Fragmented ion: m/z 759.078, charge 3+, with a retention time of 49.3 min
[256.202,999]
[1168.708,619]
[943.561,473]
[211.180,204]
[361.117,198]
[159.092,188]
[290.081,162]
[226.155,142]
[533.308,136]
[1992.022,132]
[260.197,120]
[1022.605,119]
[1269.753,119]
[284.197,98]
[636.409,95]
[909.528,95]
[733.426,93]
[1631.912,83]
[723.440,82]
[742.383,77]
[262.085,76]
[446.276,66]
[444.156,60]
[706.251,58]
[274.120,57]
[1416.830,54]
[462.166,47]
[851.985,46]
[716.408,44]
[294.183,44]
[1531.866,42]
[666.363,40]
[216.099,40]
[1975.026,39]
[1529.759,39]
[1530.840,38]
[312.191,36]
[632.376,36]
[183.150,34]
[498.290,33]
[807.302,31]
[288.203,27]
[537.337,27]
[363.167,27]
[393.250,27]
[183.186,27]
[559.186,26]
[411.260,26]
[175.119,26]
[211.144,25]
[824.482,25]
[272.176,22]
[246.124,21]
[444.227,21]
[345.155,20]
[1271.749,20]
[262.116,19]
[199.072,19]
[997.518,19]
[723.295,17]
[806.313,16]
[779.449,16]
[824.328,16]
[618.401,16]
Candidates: {"[Carbamidomethyl]-LIC[Carbamidomethyl]EATNFTPKPITVSWLK": 0.70}
Peak labels: W immonium (159.09), internal PI-CO (183.15), internal PI (211.14), internal TN (216.10), internal PK (226.16), a2 (256.20), y2 (260.20), internal C[Carbamidomethyl]E-CO (262.09), internal NF (262.12), internal IC[Carbamidomethyl] (274.12), b2 (284.20), internal C[Carbamidomethyl]E (290.08), internal PIT-H2O (294.18), internal PIT (312.19), internal TNF-H2O (345.16), internal C[Carbamidomethyl]EA (361.12), internal TNF (363.17), internal PITV (411.26), b3 (444.23), y3 (446.28), internal C[Carbamidomethyl]EAT (462.17), internal PITVS (498.29), y4 (533.31), internal PKPIT (537.34), y5 (632.38), internal PKPITV (636.41), y6 (733.43), y15 2+ (851.99), y8 (943.56), y10 (1168.71), y11 (1269.75), y12 (1416.83), y14 (1631.91), y17 (1992.02)

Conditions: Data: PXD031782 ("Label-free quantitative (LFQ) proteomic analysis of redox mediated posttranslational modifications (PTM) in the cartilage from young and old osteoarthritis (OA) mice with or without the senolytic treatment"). Sample origin: Mus musculus. Sample details: strain: C57BL/6; material: knee joint cartilage; health: osteoarthritis (anterior cruciate ligament transection). Enzyme: trypsin. MS used: Q Exactive HF.